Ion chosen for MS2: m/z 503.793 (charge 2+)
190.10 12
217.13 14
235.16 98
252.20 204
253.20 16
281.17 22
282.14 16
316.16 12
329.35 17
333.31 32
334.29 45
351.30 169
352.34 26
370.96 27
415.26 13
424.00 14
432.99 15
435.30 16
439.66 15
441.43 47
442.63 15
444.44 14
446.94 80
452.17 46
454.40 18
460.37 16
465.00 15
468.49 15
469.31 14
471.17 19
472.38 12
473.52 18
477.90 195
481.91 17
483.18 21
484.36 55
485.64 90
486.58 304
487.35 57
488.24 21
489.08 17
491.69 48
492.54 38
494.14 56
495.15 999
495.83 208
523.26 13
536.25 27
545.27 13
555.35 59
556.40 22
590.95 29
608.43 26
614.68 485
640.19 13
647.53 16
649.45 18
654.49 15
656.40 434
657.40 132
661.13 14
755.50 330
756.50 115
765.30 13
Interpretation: NHVTAPVIR [firm]
Molecular formula: C44H75N15O12
Calculated mass: 1005.5720 Da
Matched intensity: 57%
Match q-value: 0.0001
Precursor neutral mass: 1005.571 Da
Residues the ladder does not order: P6-R9
Fragment assignments:
ion	m/z
b2-NH3	235.16
b2	252.20
b3-H2O	333.31
b3-NH3	334.29
b3	351.30
b3 13C	352.34
y8^2	446.94
b4	452.17
y4	484.36
precursor-H2O^2	495.15
y5	555.35
y5 13C	556.40
y6	656.40
y6 13C	657.40
y7	755.50
y7 13C	756.50

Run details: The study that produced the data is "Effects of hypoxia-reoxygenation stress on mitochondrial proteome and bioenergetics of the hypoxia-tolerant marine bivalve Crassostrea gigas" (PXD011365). The sample under study is from Magallana gigas. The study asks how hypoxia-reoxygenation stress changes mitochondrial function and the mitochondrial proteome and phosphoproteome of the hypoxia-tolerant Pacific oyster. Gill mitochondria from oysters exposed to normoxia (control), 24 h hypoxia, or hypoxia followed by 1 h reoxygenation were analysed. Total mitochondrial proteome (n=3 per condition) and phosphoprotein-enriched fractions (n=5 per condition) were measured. The protein sample was treated with trypsin for digestion. Fragment m/z values are accurate only to about 0.5.